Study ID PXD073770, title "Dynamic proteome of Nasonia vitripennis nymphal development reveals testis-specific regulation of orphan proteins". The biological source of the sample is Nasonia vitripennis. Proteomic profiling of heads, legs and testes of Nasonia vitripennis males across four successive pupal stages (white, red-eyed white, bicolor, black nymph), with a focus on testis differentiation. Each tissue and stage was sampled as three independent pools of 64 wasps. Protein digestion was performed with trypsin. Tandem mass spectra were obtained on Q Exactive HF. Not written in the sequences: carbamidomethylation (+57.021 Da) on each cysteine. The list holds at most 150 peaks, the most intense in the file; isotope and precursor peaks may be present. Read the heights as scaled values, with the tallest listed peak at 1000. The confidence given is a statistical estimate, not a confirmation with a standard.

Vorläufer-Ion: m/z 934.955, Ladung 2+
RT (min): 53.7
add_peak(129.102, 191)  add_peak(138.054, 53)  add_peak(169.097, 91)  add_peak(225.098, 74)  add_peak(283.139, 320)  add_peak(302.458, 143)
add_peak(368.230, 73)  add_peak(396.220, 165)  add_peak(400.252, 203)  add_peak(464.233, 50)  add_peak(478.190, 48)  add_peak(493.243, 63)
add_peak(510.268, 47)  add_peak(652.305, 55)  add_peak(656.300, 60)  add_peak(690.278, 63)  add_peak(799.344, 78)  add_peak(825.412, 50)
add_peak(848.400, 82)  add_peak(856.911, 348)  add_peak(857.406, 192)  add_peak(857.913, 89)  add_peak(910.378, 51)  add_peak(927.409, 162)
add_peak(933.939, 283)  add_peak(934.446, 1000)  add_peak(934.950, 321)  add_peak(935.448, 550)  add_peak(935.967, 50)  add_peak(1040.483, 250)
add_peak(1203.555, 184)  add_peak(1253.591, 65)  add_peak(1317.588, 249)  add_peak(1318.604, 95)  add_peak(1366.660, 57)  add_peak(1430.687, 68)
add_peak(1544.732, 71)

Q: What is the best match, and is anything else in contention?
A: GVPANLNYIQM[+15.9949]STTTDK (prob. 0.99)

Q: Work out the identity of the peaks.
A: a2 (129.102), internal PA (169.097), internal PAN (283.139), internal PANL (396.220), y4 (464.233), internal PANLN (510.268), y6 (652.305), y7 (799.344), y15-NH3++ (848.400), y15++ (856.911), y15++ M+1 (857.406), y15++ M+2 (857.913), y8-NH3 (910.378), y8 (927.409), p++ (934.950), p++ M+1 (935.448), y9 (1040.483), y10 (1203.555), y11-CH4SO (1253.591), y11 (1317.588), y12 (1430.687), y13 (1544.732)

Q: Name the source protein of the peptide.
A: Bee-milk protein (100116091, A0A7M6UFA6), residues 73 to 89.